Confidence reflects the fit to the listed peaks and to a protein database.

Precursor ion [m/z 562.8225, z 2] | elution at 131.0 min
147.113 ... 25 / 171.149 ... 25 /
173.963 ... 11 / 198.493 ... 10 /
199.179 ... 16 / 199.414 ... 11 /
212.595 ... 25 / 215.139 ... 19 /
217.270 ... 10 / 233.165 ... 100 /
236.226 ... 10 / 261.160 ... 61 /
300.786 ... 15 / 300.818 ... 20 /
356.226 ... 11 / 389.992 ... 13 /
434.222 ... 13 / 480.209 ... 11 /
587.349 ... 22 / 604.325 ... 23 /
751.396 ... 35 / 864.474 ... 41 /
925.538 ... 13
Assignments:
mz,ion
147.113,y1+
215.139,internal-LT
233.165,a2+
261.160,b2+
434.222,y4+
604.325,y6+
751.396,y7+
864.474,y8+
Possible identities: {"FLLFGLTGEK": 0.99}
Elemental formula: C55H85N11O14 | Calculated monoisotopic mass: 1123.6277 Da | Share of listed intensity explained: 59% | Bonds covered: 5 of 9 | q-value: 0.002 | Precursor neutral mass: 1123.630 Da

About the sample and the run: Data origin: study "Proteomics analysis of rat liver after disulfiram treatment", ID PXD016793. The origin of the sample is Rattus norvegicus. Experimental condition: strain: Sprague-Dawley; material: liver; treatment: disulfiram; dose: 100 mg/kg body weight; medium: standard diet; time: 12 weeks. enzyme=trypsin. Peptides were fragmented with HCD and the spectra were recorded on Q Exactive.